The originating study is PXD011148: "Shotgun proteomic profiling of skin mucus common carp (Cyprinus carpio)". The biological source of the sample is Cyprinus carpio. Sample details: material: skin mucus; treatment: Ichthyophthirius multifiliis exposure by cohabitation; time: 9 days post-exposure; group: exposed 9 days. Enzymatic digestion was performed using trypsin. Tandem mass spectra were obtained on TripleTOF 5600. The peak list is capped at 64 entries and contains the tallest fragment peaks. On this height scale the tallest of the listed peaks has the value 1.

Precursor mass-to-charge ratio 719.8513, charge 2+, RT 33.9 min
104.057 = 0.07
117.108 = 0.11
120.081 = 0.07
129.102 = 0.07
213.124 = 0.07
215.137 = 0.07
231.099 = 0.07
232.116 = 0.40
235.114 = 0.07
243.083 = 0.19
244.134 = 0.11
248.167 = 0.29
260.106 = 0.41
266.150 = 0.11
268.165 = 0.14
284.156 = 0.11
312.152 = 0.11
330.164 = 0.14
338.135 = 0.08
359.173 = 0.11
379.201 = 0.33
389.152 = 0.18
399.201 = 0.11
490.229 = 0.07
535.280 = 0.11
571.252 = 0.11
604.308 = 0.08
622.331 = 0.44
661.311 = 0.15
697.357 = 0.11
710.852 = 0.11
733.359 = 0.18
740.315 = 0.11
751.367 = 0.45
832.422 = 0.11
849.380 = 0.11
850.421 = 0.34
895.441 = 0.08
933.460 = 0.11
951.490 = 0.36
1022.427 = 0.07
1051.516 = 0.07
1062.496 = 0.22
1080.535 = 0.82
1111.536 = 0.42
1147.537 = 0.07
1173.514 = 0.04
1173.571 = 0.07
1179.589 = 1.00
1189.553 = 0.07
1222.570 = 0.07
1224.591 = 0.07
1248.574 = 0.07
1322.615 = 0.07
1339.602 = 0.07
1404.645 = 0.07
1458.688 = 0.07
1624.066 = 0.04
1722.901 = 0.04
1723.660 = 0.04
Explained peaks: 129.10 y1-H2O; 231.10 int. ET; 260.11 b2; 330.16 int. VET; 359.17 b3; 379.20 y3; 389.15 int. C(cam)VE; 571.25 b5-H2O; 604.31 y6-H2O; 622.33 y6; 661.31 y12-H2O 2+; 710.85 precursor-H2O 2+; 733.36 y7-H2O; 751.37 y7; 832.42 y8-H2O; 850.42 y8; 933.46 y9-H2O; 951.49 y9; 1062.50 y10-H2O; 1080.54 y10; 1173.51 b11-H2O; 1179.59 y11; 1322.62 y12-NH3; 1339.60 y12
Top hit: VC(cam)VETVESGVMTK
Est. probability: 0.99
Modified residues: carbamidomethylation on C2
Calculated mass: 1437.6844 Da
Mass error: +2.6 ppm
Share of listed intensity explained: 60%
Cleavages seen: 8 of 12
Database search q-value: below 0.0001
Observed mass: 1437.688 Da
Residues whose order the peaks leave open: S8-V10, M11-K13